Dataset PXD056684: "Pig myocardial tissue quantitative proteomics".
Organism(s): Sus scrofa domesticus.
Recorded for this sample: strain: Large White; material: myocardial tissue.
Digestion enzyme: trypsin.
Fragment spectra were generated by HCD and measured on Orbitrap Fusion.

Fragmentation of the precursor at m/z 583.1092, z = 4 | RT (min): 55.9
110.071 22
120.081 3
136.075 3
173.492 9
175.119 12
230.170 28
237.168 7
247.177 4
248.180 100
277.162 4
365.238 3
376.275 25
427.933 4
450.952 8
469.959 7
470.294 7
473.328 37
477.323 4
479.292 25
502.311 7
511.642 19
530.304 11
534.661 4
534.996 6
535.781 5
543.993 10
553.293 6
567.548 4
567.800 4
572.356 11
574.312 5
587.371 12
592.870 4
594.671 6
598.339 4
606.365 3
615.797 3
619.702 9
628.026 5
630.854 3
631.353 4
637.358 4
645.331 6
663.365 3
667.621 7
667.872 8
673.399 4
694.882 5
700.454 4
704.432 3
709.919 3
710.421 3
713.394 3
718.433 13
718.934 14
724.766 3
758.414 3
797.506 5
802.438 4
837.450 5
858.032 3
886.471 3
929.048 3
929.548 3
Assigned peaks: 230.170 = tag ion, 237.168 = y2 2+, 376.275 = y1, 427.933 = b7 3+, 473.328 = y2, 479.292 = b9 3+, 511.642 = b10 3+, 543.993 = b11 3+, 587.371 = y3, 592.870 = b6 2+, 619.702 = b13 3+, 700.454 = y4, 709.919 = b9-NH3 2+, 710.421 = b9-NH3 2+ 13C, 718.433 = b9 2+, 718.934 = b9 2+ 13C, 797.506 = y5, 929.048 = b13 2+, 929.548 = b13 2+ 13C
Matches:
#1 (+229.16)-AC(+57.02)RPIK(+229.16)PPGPPINPK(+229.16) (99%)
Chemical formula: C98[13C]12H184N25[15N]3O24S
Matched intensity: 40%
Bond coverage: 8 of 14
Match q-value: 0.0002
Precursor neutral mass: 2328.408 Da